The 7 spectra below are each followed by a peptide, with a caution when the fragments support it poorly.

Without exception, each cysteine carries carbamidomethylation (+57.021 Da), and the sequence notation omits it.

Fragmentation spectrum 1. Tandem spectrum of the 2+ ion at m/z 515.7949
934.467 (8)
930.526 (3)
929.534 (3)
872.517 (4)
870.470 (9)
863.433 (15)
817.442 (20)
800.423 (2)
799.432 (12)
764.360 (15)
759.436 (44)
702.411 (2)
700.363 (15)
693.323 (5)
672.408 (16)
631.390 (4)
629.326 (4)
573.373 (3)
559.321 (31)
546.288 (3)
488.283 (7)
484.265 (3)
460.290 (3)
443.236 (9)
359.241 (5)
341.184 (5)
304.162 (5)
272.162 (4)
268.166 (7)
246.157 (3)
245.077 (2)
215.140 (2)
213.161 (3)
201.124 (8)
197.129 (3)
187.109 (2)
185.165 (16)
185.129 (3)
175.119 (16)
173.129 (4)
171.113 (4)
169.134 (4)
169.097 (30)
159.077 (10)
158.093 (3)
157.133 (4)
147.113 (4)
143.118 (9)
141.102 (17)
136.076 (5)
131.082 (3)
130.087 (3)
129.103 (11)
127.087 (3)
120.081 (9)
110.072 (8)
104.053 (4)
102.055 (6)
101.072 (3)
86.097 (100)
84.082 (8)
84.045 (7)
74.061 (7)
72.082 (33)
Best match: TGLSLAEIAR (good)
Modifications: none
Precursor error: -6.4 ppm
Explained intensity: 49%
Bond coverage: 9 of 9
Observed mass: 1029.575 Da
Annotated peaks: 74.061 = a1, 84.045 = immonium E-H2O, 86.097 = immonium L/I, 102.055 = immonium E, 131.082 = a2, 143.118 = int GL-CO, 157.133 = int LA-CO, 158.093 = y1-NH3, 159.077 = b2, 171.113 = int GL, 173.129 = int LS-CO, 175.119 = y1, 185.129 = int LA, 201.124 = int LS, 246.157 = y2, 272.162 = b3, 341.184 = b4-H2O, 359.241 = y3, 488.283 = y4, 559.321 = y5, 672.408 = y6, 759.436 = y7, 872.517 = y8, 929.534 = y9

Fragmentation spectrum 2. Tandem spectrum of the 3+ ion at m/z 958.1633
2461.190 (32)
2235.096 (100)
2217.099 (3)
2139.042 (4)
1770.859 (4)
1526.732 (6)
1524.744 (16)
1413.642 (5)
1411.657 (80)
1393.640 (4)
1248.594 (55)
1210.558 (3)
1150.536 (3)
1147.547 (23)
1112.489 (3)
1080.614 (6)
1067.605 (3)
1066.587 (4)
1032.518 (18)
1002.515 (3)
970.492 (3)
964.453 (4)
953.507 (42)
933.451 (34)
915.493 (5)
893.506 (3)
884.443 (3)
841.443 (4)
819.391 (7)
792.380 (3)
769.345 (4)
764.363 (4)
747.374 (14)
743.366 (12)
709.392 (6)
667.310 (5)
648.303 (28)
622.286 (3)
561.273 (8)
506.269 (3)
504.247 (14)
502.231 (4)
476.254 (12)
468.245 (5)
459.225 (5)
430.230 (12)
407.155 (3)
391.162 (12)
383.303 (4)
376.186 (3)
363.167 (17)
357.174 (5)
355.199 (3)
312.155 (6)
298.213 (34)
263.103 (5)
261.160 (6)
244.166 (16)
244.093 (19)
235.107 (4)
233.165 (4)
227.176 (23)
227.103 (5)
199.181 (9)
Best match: LLALPEPPTAVFCHSDVMALGALSYAK at M+1 (fair)
Observed mass: 2871.468 Da (M+1 peak)
Annotated peaks: 199.181 = a2, 227.176 = b2, 298.213 = b3, 355.199 = y7^2+, 468.245 = y4, 709.392 = y7, 893.506 = y9, 2217.099 = y21-H2O, 2235.096 = y21, 2461.190 = y23

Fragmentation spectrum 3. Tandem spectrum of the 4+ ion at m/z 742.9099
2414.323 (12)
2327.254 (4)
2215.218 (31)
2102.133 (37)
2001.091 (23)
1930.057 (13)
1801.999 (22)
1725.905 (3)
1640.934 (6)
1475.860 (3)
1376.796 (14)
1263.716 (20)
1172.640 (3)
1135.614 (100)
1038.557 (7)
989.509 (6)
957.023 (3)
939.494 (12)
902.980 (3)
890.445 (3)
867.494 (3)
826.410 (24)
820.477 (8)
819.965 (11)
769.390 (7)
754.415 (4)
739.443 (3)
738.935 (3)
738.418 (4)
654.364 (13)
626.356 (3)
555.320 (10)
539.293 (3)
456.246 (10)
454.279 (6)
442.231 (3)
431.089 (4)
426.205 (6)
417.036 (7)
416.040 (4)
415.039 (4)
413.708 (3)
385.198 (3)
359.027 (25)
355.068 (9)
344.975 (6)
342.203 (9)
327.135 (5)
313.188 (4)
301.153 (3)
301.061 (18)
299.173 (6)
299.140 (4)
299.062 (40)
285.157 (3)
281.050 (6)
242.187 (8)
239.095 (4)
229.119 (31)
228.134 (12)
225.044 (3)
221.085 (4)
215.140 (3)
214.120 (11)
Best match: DLINVAQLTAQYYVLKPVLGN(+0.98)AEHAVK (firm)
Modifications: deamidation on N21
Precursor error: +1.2 ppm
Explained intensity: 73%
Bond coverage: 21 of 26
Observed mass: 2967.610 Da
Annotated peaks: 214.120 = int NV, 215.140 = int LT, 228.134 = int IN, 229.119 = b2, 242.187 = int LK, 285.157 = int NVA, 299.140 = int YY-CO, 299.173 = int VAQ, 301.153 = int TAQ, 313.188 = int AQL, 327.135 = int YY, 342.203 = b3, 385.198 = y7^2+, 413.708 = y8^2+, 426.205 = int YYV, 454.279 = y4, 456.246 = b4, 539.293 = int YYVL, 555.320 = b5, 626.356 = b6, 654.364 = y6, 754.415 = b7, 769.390 = y7, 819.965 = y15^2+, 826.410 = y8, 867.494 = b8, 939.494 = y9, 957.023 = b17-H2O^2+, 1038.557 = y10, 1135.614 = y11, 1263.716 = y12, 1376.796 = y13, 1475.860 = y14, 1801.999 = y16, 1930.057 = y17, 2001.091 = y18, 2102.133 = y19, 2215.218 = y20, 2414.323 = y22

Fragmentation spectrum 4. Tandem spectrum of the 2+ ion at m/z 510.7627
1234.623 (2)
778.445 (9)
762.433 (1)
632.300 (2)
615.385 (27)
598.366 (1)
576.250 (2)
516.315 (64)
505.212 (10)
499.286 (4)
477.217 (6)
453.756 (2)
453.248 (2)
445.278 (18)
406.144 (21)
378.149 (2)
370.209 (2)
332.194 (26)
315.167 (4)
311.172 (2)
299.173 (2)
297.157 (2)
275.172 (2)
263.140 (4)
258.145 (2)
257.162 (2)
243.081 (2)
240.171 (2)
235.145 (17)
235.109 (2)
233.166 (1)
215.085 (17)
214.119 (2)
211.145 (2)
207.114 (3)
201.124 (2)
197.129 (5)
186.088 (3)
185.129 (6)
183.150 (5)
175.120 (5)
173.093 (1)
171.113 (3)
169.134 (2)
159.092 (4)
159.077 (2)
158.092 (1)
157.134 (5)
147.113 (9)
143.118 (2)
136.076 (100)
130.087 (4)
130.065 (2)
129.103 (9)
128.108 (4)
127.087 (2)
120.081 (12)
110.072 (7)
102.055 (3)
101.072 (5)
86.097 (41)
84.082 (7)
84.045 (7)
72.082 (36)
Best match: TVGSCAQIGK (tentative); or TVGSCAIQGK (speculative)
Observed mass: 1019.511 Da
Annotated peaks, assuming the first: 72.082 = immonium V, 84.045 = immonium Q-NH3, 84.082 = immonium K-NH3, 86.097 = immonium L/I, 101.072 = immonium Q, 129.103 = y1-H2O, 130.087 = y1-NH3, 147.113 = y1, 201.124 = b2, 258.145 = b3, 299.173 = int QIG, 370.209 = int AQIG, 445.278 = y4, 477.217 = a5, 499.286 = y5-NH3, 505.212 = b5, 516.315 = y5, 576.250 = b6

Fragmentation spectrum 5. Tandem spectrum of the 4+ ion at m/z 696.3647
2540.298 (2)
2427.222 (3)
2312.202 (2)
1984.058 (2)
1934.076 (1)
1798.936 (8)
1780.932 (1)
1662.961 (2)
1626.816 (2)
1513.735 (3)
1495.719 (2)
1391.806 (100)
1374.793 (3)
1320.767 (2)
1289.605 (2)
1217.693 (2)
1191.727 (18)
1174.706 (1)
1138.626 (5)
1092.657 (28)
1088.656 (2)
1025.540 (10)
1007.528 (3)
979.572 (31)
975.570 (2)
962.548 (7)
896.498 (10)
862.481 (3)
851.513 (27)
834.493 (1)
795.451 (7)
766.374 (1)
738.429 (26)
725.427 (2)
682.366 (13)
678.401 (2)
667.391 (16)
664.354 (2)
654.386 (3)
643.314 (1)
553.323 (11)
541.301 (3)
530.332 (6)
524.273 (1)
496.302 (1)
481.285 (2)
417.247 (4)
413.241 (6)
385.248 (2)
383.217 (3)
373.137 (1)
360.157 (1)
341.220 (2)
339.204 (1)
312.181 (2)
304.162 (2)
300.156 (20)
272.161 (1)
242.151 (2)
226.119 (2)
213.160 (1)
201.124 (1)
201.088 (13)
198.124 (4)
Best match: (+43.01)-KAIDDAAAGKPFDTSLLETLEGLAHR (tentative); or K(+43.01)AIDDAAAGKPFDTSLLETLEGLAHR (speculative)
Observed mass: 2781.430 Da
Annotated peaks, assuming the first: 226.119 = b2-NH3, 242.151 = int GLA, 300.156 = int AID, 312.181 = y2, 339.204 = b3-NH3, 360.157 = int PFD, 373.137 = int DDAA, 383.217 = y3, 413.241 = int LEGL, 496.302 = y4, 553.323 = y5, 664.354 = y6-H2O, 682.366 = y6, 766.374 = b15^2+, 795.451 = y7, 896.498 = y8, 1007.528 = y9-H2O, 1025.540 = y9, 1138.626 = y10, 1513.735 = b15-H2O, 1626.816 = b16-H2O, 1780.932 = y16-H2O, 1798.936 = y16, 1984.058 = y18, 2312.202 = y22, 2427.222 = y23, 2540.298 = y24

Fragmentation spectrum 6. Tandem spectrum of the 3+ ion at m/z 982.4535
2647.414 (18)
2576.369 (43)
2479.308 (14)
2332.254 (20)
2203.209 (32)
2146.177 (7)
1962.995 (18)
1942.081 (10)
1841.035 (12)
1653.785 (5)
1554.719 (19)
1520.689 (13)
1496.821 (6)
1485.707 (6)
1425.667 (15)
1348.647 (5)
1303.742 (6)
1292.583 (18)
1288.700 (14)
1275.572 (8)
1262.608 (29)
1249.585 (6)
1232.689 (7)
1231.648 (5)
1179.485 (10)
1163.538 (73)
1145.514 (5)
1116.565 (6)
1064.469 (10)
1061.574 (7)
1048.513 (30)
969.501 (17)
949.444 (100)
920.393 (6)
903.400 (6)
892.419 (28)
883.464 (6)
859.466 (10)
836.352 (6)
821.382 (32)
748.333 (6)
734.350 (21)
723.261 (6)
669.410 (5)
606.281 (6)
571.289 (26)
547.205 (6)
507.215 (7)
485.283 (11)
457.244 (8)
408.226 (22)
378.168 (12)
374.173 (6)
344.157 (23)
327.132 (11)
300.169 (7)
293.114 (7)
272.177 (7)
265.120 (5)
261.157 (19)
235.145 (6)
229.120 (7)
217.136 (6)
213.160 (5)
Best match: GK(+43.01)DLGSYGDQDLVEYVDVGASYYFNK (fair); or (+43.01)-GKDLGSYGDQDLVEYVDVGASYYFNK (speculative); or (+43.01)-GKDIGSYGDQDLVEYVDVGASYYFNK (speculative)
Observed mass: 2944.339 Da
Annotated peaks, assuming the first: 213.160 = int LV, 229.120 = int DL, 261.157 = y2, 265.120 = int EY-CO, 293.114 = int EY, 327.132 = b3-NH3, 344.157 = b3, 374.173 = b7-NH3^2+, 378.168 = int YVD, 408.226 = y3, 457.244 = b4, 571.289 = y4, 734.350 = y5, 821.382 = b8, 892.419 = y7, 949.444 = y8, 1048.513 = y9, 1064.469 = b10, 1163.538 = y10, 1179.485 = b11, 1262.608 = y11, 1292.583 = b12, 1425.667 = y12, 1520.689 = b14, 1554.719 = y13, 1653.785 = y14

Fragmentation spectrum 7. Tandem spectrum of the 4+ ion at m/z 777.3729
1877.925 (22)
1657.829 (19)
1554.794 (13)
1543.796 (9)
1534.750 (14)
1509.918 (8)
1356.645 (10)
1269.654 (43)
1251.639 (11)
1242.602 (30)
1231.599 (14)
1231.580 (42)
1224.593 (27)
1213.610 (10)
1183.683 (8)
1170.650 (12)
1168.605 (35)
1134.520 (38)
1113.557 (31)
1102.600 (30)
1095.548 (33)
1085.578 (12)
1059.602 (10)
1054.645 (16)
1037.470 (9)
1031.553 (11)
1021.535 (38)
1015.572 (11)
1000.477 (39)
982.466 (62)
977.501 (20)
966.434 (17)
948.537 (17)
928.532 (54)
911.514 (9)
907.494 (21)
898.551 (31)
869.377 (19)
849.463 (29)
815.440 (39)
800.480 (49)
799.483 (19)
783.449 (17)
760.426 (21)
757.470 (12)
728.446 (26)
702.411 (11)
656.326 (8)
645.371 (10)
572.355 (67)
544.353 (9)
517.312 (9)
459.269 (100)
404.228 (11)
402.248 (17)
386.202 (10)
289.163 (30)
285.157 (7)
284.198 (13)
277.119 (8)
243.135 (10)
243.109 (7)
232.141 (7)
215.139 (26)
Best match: EIETYHNLLEGGQEDFESSGAGK(+43.01)IGLGGR (good)
Modifications: carbamylation on K23
Precursor error: -0.5 ppm
Explained intensity: 51%
Bond coverage: 14 of 28
Observed mass: 3105.462 Da
Annotated peaks: 215.139 = a2, 232.141 = y2, 243.109 = int GGQ, 243.135 = b2, 277.119 = int FE, 284.198 = int IGL, 285.157 = int GLGG, 289.163 = y3, 402.248 = y4, 459.269 = y5, 572.355 = y6, 783.449 = y8-NH3, 800.480 = y8, 869.377 = b7-H2O, 911.514 = y10-NH3, 928.532 = y10, 982.466 = b8-H2O, 1000.477 = b8, 1015.572 = y11, 1037.470 = b18-H2O^2+, 1085.578 = y12-NH3, 1095.548 = b9-H2O, 1102.600 = y12, 1113.557 = b9, 1224.593 = b10-H2O, 1242.602 = b10, 1356.645 = b12

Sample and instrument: The sample was obtained from Enterobacter cloacae. The study tests whether the membrane-permeabilizing enhancer NV716 lets oxadiazolone (OX) and cyclipostin/cyclophostin (CyC) inhibitors act on Enterobacter cloacae. It identifies their protein targets by click-chemistry activity-based protein profiling. Cultures were treated with alkyne probes iBPyneOX or CyC32yne plus NV716, or DMSO plus NV716 as the control. Biotin-clicked proteins were enriched on streptavidin and compared by label-free quantification. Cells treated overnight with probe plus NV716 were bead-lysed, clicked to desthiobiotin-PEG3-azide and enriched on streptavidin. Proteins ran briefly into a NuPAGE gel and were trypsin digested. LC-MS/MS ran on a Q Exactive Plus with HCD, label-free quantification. The proteins underwent trypsin digestion. Analysis was carried out on Q Exactive Plus. Fragment m/z values are singly charged equivalents where a charge could be assigned, and as recorded otherwise.